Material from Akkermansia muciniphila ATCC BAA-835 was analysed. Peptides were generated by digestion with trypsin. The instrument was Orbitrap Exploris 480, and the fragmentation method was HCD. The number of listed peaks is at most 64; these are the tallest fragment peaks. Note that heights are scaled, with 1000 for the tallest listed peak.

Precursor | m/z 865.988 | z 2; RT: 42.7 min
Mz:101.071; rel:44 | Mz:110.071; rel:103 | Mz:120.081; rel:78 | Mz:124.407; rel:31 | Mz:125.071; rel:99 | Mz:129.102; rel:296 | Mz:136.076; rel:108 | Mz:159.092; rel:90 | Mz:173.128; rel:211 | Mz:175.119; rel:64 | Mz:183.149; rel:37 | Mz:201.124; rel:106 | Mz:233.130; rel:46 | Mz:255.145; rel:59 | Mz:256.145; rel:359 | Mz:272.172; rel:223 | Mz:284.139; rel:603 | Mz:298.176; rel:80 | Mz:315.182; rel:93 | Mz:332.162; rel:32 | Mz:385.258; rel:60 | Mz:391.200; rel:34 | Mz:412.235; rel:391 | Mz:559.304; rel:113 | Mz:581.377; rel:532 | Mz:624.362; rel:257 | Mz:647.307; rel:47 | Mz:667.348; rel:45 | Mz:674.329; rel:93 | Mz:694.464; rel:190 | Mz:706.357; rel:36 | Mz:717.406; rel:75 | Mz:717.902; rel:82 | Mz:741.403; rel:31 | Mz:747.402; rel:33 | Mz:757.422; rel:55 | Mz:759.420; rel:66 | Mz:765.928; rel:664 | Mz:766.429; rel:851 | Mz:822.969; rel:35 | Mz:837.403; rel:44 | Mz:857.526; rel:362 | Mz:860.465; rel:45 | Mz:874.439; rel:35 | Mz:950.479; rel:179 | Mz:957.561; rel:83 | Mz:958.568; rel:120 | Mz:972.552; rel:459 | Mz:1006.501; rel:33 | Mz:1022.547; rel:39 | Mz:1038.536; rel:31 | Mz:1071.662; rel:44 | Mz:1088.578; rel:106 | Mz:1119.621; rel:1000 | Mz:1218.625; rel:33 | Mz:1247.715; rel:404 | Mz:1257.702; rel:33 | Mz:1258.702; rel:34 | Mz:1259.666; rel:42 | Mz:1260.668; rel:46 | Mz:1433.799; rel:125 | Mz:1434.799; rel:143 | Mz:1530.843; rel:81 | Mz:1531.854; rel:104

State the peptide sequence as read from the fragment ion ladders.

The neutral mass is 1729.961 Da for the 2+ precursor at m/z 865.988.

y series, read from the C-terminus, starting from water plus a proton (19.018):
y1 175.119: +156.101 = R
y2 272.172: +97.053 = P
y3 385.258: +113.086 = L/I
y5 581.377: +196.119 = maybe P + V; order not shown
y6 694.464: +113.087 = L/I
y7 857.526: +163.062 = Y
y8 972.552: +115.026 = D
y9 1119.621: +147.069 = F
y10 1247.715: +128.094 = K
y11 1433.799: +186.084 = W
y12 1530.843: +97.044 = P
MH+ - last y ion: 200.13 = maybe L/I + S, or T + V; order not shown

b-ion series, N-terminus onward, starting at 1.007 (a proton):
b2 201.124: +200.117 = maybe L/I + S, or T + V; order not shown
b3 298.176: +97.052 = P
b? 759.420: +461.244 = residues not identified by this step
b? 874.439: +115.019 = D

These steps get as far as [200.117]PWKFDYL[196.119]LPR, leaving the gaps open. Mass does not tell L from I, so L stands for either.

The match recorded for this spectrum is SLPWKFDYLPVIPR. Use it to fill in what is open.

SL weighs 200.116, for the gap of 200.117.
PV weighs 196.121, for the gap of 196.119.
Its calculated mass is 1729.956 Da, and the precursor gives 1729.961.

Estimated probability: 0.99
Fragment annotation:
F immonium	120.081
Y immonium	136.076
W immonium	159.092
a2	173.128
y1	175.119
b2	201.124
y2-NH3	255.145
internal PW-CO	256.145
y2	272.172
internal PW	284.139
b3	298.176
internal WK	315.182
y3	385.258
internal KFD	391.200
internal PWK	412.235
internal PWKF	559.304
y5	581.377
y10 2+	624.362
internal PWKFD	674.329
y6	694.464
y11 2+	717.406
y11 2+ isotope	717.902
b6-H2O	741.403
y12-NH3 2+	757.422
b6	759.420
y12 2+	765.928
y12 2+ isotope	766.429
y7	857.526
b7	874.439
y8	972.552
y9	1119.621
y10	1247.715
y11	1433.799
y11 isotope	1434.799
y12	1530.843
y12 isotope	1531.854